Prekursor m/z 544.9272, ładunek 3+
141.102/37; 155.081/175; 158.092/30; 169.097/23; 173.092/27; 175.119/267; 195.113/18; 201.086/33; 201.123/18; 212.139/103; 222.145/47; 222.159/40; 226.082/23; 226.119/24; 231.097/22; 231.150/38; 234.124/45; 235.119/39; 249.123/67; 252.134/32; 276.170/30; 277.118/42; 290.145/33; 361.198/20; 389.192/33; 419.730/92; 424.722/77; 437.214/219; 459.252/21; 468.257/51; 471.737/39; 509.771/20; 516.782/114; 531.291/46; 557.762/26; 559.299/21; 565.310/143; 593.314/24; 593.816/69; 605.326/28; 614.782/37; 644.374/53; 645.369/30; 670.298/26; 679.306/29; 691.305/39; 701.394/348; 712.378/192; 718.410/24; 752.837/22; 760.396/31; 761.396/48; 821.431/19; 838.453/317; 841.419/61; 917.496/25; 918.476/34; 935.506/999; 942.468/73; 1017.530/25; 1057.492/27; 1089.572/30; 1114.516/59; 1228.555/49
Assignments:
m/z 175.119: y1
m/z 290.145: y2
m/z 437.214: y3
m/z 565.310: y4
m/z 712.378: y5
m/z 841.419: y6
m/z 942.468: y7
m/z 471.737: y7 2+
m/z 1057.492: y8
m/z 1114.516: y9
m/z 557.762: y9 2+
m/z 1228.555: y10
m/z 614.782: y10 2+
m/z 679.306: y11 2+
m/z 752.837: y12 2+
m/z 276.170: b2
m/z 691.305: b6
m/z 158.092: y1-NH3
m/z 670.298: y11-H2O 2+
Best candidate: KFENGDTEFKFDR [99%]
Modifications: none
Molecular formula: C73H105N19O24
Intensity explained: 29%
Cleavages seen: 12 of 12
Measured neutral mass: 1631.760 Da
Residues whose order the peaks leave open: none

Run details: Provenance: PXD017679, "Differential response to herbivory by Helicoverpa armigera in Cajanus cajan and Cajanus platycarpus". Species sampled: Cajanus cajan. The sample: material: leaf. Protein cleavage by trypsin. Data acquired on Q Exactive HF.